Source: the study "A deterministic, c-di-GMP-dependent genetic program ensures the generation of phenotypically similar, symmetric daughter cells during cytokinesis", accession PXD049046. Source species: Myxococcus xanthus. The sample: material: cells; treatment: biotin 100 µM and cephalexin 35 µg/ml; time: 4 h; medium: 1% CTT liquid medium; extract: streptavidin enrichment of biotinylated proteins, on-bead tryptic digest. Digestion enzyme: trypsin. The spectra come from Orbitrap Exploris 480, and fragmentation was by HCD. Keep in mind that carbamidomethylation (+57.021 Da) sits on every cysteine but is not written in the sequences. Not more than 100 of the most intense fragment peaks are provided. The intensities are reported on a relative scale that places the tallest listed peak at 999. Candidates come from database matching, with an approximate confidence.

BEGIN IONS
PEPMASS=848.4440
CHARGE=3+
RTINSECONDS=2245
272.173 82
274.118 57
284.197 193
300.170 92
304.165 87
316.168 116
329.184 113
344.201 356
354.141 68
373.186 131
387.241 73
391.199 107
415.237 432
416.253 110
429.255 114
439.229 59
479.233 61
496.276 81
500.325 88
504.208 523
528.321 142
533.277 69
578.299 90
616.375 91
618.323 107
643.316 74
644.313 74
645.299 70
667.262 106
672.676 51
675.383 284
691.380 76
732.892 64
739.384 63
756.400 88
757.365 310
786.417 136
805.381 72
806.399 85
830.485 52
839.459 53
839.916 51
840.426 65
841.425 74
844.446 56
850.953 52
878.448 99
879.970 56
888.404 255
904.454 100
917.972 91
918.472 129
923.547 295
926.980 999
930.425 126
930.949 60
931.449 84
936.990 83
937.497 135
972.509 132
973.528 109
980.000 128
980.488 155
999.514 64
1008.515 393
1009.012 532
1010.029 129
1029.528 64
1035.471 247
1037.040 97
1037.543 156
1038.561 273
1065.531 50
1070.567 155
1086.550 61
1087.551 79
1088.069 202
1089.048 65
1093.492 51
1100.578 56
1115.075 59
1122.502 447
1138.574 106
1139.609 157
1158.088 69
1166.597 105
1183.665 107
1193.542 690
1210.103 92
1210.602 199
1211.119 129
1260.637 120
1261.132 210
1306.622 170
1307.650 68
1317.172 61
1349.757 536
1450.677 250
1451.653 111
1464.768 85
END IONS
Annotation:
- y17++, 926.980
- y12, 1349.757
- y18++ M+1, 1009.012
- int PGSFD, 504.208
- b4, 415.237
- y18++, 1008.515
- b3, 344.201
- y8, 923.547
- y12++, 675.383
- y9, 1038.561
- int LVA, 284.197
- y10, 1139.609
- b5, 528.321
- y17-NH3++, 918.472
- y16++, 878.448
- y17-H2O++, 917.972
- y5, 616.375
- a5, 500.325
- y13, 1464.768
- b6, 691.380
- y15-NH3++, 841.425
- a4, 387.241
- y13++, 732.892
- y18-H2O++, 999.514
- y20++, 1100.578
Match: MLVAIYPGSFDPLTN[Deamidated]GHLSLIQR (near certain, 99%)
Error: -6.0 ppm
Share of listed intensity explained: 41%
Cleavages seen: 11 of 22
Measured neutral mass: 2542.310 Da
Order not fixed by the main ion series: M1-V3, G8-F10, P12-L13, G16-L18, S19-R23